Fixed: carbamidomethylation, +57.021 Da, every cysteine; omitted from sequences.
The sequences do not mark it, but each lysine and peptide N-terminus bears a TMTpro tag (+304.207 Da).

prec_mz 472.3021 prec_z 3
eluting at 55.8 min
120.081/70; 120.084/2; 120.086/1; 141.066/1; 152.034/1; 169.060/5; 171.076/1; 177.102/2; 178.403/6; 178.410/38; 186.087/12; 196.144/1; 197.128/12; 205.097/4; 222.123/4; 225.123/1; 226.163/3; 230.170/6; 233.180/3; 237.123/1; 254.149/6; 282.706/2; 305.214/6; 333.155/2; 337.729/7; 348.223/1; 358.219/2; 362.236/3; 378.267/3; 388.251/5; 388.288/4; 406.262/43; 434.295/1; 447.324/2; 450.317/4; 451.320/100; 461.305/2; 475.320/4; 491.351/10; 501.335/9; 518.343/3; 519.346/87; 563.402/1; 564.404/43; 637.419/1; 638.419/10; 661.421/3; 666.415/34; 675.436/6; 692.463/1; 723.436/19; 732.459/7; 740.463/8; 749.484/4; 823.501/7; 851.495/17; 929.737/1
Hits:
  TLFGQLK, 98%
Error: +0.3 ppm
Share of listed intensity explained: 78%
Bond coverage: 6 of 6
Protein: Myotubularin-related protein 12 (MTMR12, Q9C0I1)
Location: 127-133
Protein's organism: Homo sapiens
Precursor neutral mass: 1413.884 Da
Order not fixed by the main ion series: none
Peak assignments: 120.08 imm(F), 177.10 FG-CO internal, 186.09 GQ internal, 205.10 FG internal, 226.16 y1 2+, 282.71 y2 2+, 305.21 whole tag, 333.16 FGQ internal, 378.27 a1, 406.26 b1, 434.30 y1-NH3, 451.32 y1, 491.35 a2, 501.34 b2-H2O, 519.35 b2, 564.40 y2, 638.42 a3, 666.42 b3, 675.44 y3-NH3, 692.46 y3, 723.44 b4, 732.46 y4-NH3, 749.48 y4, 823.50 a5, 851.50 b5

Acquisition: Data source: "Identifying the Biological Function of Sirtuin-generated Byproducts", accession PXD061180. Sample: Homo sapiens. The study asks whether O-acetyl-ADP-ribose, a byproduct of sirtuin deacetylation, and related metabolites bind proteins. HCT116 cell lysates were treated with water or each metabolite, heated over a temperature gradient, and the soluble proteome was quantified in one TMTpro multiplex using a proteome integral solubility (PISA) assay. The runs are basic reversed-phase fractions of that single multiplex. Sample conditions: strain: HCT116; material: cell lysate; extract: soluble fraction after 48-58 °C heat gradient; multiplexed treatments: water control, O-acetyl-ADP-ribose, ADP-ribose, nicotinamide, NAD, AMP (1 mM each). The proteins were cleaved with trypsin. Run on Orbitrap Fusion Lumos, fragmented with HCD.